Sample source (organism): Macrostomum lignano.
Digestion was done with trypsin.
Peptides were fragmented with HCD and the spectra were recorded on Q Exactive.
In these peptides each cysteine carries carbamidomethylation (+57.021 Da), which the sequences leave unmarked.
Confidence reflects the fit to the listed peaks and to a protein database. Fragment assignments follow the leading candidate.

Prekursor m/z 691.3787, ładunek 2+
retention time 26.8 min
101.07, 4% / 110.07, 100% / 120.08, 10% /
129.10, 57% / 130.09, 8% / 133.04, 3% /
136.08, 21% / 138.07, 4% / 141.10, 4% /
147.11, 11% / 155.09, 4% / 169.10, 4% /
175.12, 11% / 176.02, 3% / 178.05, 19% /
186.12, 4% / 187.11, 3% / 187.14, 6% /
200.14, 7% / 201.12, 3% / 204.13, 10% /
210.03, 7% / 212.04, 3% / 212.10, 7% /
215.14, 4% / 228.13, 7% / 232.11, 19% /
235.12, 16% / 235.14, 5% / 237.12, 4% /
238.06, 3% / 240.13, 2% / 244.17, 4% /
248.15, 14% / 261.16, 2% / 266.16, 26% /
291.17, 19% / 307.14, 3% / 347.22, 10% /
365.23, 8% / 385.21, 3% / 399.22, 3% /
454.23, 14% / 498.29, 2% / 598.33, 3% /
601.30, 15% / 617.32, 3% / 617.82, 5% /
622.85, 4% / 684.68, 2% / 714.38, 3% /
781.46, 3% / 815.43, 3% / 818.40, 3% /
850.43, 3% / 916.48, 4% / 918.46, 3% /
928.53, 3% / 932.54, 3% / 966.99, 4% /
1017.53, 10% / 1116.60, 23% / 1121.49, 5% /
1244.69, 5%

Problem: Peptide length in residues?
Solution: A total of 12 residues.

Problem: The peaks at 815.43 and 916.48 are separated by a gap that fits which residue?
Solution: For a gap of 101.05, the match is threonine (T), with residue mass 101.05.

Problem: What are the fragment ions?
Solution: 110.07 immonium H | 120.08 immonium F | 129.10 y1-H2O+ | 130.09 y1-NH3+ | 136.08 immonium Y | 147.11 y1+ | 186.12 y2-H2O+ | 187.11 y2-NH3+ | 187.14 internal-TI-CO | 201.12 internal-VT | 204.13 y2+ | 215.14 internal-TI | 248.15 b2-H2O+ | 266.16 b2+ | 291.17 y3+ | 347.22 b3-H2O+ | 365.23 b3+ | 454.23 y4+ | 601.30 y5+ | 622.85 y11++ | 714.38 y6+ | 781.46 b7+ | 815.43 y7+ | 916.48 y8+ | 928.53 b8+ | 1017.53 y9+ | 1116.60 y10+ | 1244.69 y11+

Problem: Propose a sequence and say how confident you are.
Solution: HKVTTTIFYSGK (99%)